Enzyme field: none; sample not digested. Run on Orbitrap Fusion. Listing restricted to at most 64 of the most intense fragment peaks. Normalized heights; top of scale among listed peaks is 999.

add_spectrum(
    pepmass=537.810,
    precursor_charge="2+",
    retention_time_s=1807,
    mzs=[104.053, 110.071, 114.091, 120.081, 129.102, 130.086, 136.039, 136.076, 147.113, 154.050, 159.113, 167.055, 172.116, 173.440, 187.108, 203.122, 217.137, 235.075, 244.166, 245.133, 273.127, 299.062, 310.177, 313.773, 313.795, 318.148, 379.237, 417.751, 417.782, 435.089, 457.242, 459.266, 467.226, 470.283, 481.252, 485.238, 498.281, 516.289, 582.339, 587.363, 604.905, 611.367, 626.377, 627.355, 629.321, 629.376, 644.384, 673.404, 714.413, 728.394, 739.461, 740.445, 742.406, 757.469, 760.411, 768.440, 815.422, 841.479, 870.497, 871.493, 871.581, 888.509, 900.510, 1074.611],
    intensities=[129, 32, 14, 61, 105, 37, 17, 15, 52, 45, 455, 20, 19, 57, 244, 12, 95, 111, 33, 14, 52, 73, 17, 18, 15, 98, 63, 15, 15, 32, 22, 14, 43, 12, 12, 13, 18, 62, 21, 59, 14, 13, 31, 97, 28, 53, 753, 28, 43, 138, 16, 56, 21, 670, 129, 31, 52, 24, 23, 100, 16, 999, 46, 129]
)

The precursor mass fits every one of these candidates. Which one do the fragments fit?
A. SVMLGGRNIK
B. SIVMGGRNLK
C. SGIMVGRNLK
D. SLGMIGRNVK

Option A.

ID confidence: 0.99
Fragment matches: 147.113 (y(1)), 587.363 (y(5)), 644.384 (y(6)), 757.469 (y(7)), 379.237 (y(7)(2+)), 888.509 (y(8)), 187.108 (b(2)), 318.148 (b(3)), 815.422 (b(8)), 129.102 (y(1)-18), 130.086 (y(1)-17), 627.355 (y(6)-17), 740.445 (y(7)-17), 159.113 (a(2)), 1074.611 (precursor), 217.137 (internal ML-28), 245.133 (internal ML), 104.053 (imm. M)